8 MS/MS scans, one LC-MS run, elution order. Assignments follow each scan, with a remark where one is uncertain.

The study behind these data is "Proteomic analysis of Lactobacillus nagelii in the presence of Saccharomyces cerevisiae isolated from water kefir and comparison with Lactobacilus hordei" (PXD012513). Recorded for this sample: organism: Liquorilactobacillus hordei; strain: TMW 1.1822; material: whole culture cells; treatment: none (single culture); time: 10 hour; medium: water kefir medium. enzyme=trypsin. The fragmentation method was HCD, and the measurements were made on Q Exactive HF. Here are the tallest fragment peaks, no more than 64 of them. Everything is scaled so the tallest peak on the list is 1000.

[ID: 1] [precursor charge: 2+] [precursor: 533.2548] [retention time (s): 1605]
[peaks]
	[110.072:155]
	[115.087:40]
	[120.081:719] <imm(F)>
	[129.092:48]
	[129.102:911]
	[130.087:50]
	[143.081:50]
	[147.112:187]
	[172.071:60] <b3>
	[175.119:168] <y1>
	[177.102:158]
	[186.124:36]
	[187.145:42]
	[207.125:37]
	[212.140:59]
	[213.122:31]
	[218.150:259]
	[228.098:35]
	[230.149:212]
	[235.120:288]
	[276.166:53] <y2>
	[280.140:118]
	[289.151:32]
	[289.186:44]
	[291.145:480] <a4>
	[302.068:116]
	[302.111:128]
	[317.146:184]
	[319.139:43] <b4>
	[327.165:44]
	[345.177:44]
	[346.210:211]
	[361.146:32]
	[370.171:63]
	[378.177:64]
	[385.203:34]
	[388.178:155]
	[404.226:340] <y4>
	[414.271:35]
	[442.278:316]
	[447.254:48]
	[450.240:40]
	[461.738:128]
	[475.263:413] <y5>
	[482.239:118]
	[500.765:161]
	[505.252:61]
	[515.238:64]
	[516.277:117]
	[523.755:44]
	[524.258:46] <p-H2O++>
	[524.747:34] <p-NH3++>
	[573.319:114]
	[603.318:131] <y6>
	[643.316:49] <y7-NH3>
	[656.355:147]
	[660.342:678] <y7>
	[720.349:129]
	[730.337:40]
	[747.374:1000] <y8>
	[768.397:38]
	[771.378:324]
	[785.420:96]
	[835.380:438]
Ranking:
1. GGGFSGQAGATR	very high, 99%
Precursor neutral mass: 1064.495 Da
Residues the ladder does not order: G9-A10

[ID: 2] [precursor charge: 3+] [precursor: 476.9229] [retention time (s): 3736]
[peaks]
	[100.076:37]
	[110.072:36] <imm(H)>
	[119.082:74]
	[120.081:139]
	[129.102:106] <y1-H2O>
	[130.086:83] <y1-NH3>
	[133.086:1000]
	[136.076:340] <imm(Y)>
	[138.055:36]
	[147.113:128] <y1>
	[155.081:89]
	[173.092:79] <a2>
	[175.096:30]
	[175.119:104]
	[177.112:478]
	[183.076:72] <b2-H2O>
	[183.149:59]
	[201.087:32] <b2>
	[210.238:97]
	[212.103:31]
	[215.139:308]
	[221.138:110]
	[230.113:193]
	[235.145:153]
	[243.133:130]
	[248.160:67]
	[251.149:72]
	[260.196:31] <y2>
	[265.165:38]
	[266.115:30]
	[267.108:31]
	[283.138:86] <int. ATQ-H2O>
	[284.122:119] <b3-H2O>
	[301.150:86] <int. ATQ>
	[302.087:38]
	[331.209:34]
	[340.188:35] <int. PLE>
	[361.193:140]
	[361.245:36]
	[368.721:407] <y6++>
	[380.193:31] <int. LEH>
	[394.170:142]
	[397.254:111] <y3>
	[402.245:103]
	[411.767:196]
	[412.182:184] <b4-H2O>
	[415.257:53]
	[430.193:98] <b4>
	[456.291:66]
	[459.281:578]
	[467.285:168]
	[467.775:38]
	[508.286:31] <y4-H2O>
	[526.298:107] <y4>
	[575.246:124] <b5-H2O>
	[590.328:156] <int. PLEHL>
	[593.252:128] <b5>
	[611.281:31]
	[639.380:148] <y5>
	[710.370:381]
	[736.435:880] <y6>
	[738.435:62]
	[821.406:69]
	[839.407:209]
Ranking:
1. EATQYVPLEHLK at M+1	very high, 99%
Precursor neutral mass: 1427.747 Da (M+1 peak)
Residues the ladder does not order: E1-A2, T3-Q4

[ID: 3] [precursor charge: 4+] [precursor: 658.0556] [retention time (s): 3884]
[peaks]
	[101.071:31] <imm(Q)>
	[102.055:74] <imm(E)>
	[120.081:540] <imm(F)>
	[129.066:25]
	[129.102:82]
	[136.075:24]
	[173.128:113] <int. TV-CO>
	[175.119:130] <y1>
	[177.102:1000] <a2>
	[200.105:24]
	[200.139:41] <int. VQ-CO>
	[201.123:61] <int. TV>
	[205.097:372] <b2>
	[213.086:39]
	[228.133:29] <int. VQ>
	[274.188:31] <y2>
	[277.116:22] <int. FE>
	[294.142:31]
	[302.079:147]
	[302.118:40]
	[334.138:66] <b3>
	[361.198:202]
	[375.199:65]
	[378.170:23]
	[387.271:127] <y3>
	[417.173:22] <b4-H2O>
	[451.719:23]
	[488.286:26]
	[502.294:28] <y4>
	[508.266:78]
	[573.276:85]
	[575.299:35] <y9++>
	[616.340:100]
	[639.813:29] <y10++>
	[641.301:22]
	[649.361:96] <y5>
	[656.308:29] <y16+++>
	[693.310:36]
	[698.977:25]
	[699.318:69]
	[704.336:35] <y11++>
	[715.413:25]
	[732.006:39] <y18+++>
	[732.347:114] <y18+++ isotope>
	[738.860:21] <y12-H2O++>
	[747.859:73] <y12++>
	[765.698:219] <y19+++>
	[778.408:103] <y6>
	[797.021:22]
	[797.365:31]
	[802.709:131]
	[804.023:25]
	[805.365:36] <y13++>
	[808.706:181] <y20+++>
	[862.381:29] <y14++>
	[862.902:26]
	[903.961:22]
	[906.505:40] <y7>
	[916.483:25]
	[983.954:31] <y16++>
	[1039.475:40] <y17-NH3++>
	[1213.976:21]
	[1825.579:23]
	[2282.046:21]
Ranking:
1. GFETVQDKNDSEENEKEFDIVR at M+1	high, 95%
Precursor neutral mass: 2628.193 Da (M+1 peak)
Residues the ladder does not order: G1-F2, V5-Q6, D7-K8, N14-E15

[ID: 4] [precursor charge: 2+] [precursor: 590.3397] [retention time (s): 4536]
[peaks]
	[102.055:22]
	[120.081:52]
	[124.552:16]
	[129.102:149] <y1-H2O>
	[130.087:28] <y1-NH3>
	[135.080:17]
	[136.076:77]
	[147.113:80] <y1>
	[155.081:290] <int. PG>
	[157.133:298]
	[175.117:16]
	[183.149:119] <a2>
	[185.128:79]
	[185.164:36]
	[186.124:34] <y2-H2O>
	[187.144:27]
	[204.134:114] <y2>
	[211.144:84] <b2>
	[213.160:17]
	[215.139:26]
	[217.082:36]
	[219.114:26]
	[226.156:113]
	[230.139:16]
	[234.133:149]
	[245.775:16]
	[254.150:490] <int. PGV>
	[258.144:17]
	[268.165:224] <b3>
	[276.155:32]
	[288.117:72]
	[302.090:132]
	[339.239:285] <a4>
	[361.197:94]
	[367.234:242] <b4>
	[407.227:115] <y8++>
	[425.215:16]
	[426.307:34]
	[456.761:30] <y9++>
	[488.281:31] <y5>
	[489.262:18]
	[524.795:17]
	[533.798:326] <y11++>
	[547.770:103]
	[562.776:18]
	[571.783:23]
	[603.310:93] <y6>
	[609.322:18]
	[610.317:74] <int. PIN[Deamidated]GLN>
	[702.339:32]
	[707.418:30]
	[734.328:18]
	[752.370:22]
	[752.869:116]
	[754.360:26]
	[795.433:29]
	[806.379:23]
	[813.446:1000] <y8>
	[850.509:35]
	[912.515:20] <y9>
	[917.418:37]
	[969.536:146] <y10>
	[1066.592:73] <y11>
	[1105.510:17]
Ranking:
1. IPGVPIN[Deamidated]GLNGK	low, 55%
2. IPGVPINGLN[Deamidated]GK	low, 40%
Precursor neutral mass: 1178.665 Da

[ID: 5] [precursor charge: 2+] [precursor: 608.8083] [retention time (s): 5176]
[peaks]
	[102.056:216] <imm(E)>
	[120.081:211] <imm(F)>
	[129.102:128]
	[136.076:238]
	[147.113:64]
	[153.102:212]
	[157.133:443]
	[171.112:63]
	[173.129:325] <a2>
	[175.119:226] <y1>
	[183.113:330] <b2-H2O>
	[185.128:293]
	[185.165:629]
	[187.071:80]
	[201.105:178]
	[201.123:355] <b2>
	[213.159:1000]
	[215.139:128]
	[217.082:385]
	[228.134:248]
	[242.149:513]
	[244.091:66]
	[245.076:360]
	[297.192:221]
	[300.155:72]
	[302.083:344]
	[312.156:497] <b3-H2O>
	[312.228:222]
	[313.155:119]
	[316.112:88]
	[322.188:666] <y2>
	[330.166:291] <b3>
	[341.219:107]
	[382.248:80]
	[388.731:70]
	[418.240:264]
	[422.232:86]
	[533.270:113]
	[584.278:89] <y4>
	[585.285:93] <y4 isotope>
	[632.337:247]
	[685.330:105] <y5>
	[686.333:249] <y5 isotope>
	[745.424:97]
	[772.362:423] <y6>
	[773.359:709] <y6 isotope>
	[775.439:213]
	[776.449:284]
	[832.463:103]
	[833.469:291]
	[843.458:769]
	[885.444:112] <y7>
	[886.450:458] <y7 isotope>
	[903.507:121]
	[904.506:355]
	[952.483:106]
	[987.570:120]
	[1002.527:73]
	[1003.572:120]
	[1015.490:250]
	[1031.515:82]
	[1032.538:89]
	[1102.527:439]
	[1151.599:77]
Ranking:
1. LSELSTFDFR at M+2	very high, 99%
Precursor neutral mass: 1215.602 Da (M+2 peak)
Residues the ladder does not order: L1-S2, F7-D8

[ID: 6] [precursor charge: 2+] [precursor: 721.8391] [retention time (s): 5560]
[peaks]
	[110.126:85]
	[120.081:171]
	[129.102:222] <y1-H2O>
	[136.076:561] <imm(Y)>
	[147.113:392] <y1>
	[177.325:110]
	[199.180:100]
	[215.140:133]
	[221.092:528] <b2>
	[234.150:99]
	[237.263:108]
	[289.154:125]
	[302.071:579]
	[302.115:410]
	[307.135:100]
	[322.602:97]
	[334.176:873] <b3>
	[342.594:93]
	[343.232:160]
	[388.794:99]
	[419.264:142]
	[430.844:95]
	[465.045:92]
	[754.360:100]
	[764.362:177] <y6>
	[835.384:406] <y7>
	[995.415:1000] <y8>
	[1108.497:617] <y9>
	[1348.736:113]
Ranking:
1. YGILC[Carbamidomethyl]AMDEEIK at M+1	very high, 99%
Precursor neutral mass: 1441.664 Da (M+1 peak)
Residues the ladder does not order: Y1-G2, M7-I11

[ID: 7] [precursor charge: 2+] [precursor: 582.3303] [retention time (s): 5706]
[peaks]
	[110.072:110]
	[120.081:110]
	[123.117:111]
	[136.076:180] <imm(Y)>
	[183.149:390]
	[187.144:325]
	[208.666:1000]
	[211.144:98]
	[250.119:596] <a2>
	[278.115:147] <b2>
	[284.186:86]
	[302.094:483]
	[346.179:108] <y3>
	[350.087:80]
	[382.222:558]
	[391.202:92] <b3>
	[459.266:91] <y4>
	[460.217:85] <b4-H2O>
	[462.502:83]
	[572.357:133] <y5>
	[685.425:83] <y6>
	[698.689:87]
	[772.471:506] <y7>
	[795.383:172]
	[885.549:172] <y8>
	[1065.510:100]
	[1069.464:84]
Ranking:
1. NYISILINGR at M+1	high, 95%
Precursor neutral mass: 1162.646 Da (M+1 peak)
Residues the ladder does not order: N1-Y2, N8-R10

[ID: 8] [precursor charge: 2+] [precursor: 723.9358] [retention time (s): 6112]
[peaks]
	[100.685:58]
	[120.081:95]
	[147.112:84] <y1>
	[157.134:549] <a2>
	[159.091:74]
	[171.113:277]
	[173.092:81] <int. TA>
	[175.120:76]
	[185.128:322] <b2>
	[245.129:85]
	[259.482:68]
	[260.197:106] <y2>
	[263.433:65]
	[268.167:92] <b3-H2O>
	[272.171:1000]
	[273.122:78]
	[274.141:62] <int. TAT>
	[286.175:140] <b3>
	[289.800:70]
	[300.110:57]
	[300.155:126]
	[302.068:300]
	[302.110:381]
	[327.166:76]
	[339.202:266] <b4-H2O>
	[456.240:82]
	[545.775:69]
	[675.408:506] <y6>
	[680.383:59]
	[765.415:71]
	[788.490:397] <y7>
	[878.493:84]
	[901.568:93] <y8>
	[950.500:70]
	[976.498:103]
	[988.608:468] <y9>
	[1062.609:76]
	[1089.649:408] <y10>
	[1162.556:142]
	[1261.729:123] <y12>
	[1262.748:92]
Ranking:
1. AITATSLLSQSLLK at M+1	very high, 99%
Precursor neutral mass: 1445.857 Da (M+1 peak)
Residues the ladder does not order: A1-I2, S9-L12